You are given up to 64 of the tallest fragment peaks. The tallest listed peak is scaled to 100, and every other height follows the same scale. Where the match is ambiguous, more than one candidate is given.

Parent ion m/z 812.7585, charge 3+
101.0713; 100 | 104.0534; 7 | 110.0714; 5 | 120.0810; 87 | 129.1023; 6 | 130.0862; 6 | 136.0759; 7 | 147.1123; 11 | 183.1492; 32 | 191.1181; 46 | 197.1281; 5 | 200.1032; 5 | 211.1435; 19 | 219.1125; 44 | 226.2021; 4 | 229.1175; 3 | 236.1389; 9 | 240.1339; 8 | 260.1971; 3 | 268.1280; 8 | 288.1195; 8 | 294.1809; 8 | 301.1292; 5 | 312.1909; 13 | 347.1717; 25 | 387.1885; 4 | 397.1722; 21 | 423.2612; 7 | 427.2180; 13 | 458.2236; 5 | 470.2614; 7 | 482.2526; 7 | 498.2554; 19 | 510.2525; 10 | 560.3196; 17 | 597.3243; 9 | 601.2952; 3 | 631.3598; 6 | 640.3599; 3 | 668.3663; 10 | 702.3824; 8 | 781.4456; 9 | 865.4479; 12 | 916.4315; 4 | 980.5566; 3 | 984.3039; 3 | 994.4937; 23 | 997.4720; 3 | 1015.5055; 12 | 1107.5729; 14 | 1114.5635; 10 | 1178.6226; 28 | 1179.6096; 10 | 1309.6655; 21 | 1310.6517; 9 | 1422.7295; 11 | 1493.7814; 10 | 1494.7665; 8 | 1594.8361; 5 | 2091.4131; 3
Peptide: FAQPITDAVALMAIEYAAHYIK (confident, 99%)
Share of listed intensity explained: 78% | Backbone bonds with an ion: 15 of 21 | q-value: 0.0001 | From protein: Choline dehydrogenase (gbsB, P71017) | Neutral mass: 2435.254 Da | Order taken from the database: F1-A2, P4-V9
Peaks accounted for: immonium Q 101.0713 | immonium M 104.0534 | immonium H 110.0714 | immonium F 120.0810 | y1-H2O+ 129.1023 | y1-NH3+ 130.0862 | immonium Y 136.0759 | y1+ 147.1123 | PI-CO internal 183.1492 | a2+ 191.1181 | AQ internal 200.1032 | PI internal 211.1435 | b2+ 219.1125 | y2+ 260.1971 | TDA internal 288.1195 | PIT-H2O internal 294.1809 | HY internal 301.1292 | PIT internal 312.1909 | b3+ 347.1717 | TDAV internal 387.1885 | y3+ 423.2612 | PITD internal 427.2180 | PITDA internal 498.2554 | y4+ 560.3196 | PITDAV internal 597.3243 | y5+ 631.3598 | y6+ 702.3824 | y7+ 865.4479 | y8+ 994.4937 | y9+ 1107.5729 | y10+ 1178.6226 | y11+ 1309.6655 | y12+ 1422.7295 | y13+ 1493.7814

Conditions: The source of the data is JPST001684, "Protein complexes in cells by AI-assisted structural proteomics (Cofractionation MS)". The biological material was derived from Bacillus subtilis subsp. subtilis str. 168. Recorded for this sample: strain: 168. The sample was digested using trypsin. Instrument used: Q Exactive.